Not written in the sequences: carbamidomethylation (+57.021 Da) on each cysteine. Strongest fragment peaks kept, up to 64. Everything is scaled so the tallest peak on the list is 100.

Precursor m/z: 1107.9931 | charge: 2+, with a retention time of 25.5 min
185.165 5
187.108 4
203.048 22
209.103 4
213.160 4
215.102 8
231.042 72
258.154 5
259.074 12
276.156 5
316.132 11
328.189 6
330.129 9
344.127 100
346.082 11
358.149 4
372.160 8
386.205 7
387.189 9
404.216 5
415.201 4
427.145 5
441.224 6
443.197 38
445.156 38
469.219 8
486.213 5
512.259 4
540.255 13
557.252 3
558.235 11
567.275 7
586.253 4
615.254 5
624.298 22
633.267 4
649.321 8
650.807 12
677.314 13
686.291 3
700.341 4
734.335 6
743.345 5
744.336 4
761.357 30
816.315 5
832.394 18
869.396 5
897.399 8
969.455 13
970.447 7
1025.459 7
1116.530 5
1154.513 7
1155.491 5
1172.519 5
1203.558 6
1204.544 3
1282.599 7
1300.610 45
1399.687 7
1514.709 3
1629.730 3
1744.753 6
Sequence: M(+15.99)E(-18.01)IVDDDVPSFHAHGYQEK - fairly confident
Formula: C97H139N25O33S
Calculated monoisotopic mass: 2213.9688 Da
Mass error: +1.3 ppm
Protein match: Beta-crystallin B2 (Crybb2, P62696)
Location: 122-140
Protein's organism: Mus musculus
Identified fragments: 1300.610 is y11 | 445.156 is int VDDD | 761.357 is y6 | 624.298 is y5 | 832.394 is y7 | 969.455 is y8 | 540.255 is int PSFHA | 677.314 is int PSFHAH | 650.807 is y11++ | 259.074 is b2 | 330.129 is int VDD | 387.189 is y3-NH3 | 372.160 is b3 | 897.399 is b16-H2O++ | 469.219 is int PSFH | 567.275 is y4 | 1025.459 is y18-H2O++ | 1282.599 is y11-H2O | 386.205 is y3-H2O | 970.447 is y17-NH3++ | 1399.687 is y12 | 1744.753 is y15 | 1203.558 is y10 | 328.189 is int IVD | 276.156 is y2 | 816.315 is b7 | 486.213 is int HGYQ | 1116.530 is y9 | 404.216 is y3 | 743.345 is y6-H2O | 586.253 is b5 | 700.341 is y12++ | 744.336 is y6-NH3 | 358.149 is int HGY | 1514.709 is y13 | 1629.730 is y14

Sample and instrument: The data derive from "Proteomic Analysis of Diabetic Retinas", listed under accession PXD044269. The sample originates from Mus musculus. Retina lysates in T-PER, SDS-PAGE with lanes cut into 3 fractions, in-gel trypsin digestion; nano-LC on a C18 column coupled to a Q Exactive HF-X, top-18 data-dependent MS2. Sample details: strain: C57BL/6J; material: retina; extract: global proteome (no glycan enrichment). Protease for the digest: trypsin. The experiment used HCD for fragmentation.